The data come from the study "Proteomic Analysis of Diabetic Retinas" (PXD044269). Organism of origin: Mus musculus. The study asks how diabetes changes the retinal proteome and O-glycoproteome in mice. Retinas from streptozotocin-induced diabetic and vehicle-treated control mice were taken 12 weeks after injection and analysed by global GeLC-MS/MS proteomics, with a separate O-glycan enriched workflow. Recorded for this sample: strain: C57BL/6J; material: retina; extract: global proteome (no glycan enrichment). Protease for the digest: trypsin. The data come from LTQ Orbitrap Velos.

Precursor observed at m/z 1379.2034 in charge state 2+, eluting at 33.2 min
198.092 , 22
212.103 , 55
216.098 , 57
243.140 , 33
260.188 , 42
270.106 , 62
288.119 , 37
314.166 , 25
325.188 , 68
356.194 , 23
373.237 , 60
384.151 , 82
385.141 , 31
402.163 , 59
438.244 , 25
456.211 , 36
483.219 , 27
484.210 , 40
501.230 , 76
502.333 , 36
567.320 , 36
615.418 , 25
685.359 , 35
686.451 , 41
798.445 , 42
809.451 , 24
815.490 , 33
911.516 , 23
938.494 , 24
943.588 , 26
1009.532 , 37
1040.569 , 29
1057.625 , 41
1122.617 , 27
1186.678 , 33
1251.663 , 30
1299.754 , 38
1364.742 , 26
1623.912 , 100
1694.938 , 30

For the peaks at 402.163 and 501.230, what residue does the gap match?
The gap amounts to 99.067; the matching residue is valine (V) at residue mass 99.068.

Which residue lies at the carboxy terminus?
Lysine (K).

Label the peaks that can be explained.
- y4+, 502.333
- y5+, 615.418
- y6+, 686.451
- y7+, 815.490
- y8+, 943.588
- y9+, 1057.625
- y10+, 1186.678
- y11+, 1299.754
- y14+, 1623.912
- y15+, 1694.938
- b3+, 288.119
- b4+, 402.163
- b5+, 501.230
- y7-NH3+, 798.445
- b3-H2O+, 270.106
- b4-H2O+, 384.151
- b4-NH3+, 385.141
- b5-H2O+, 483.219
- b5-NH3+, 484.210
- int. PN, 212.103
- int. TN, 216.098
- int. PNI, 325.188

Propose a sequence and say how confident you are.
DATNVGDEGGFAPNILENKEALELLK
Assignment confidence: almost certain

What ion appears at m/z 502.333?
Ion y4+ is the peak at m/z 502.333: the last 4 residues (ELLK), charge 1+.

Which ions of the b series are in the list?
b3, b4 and b5.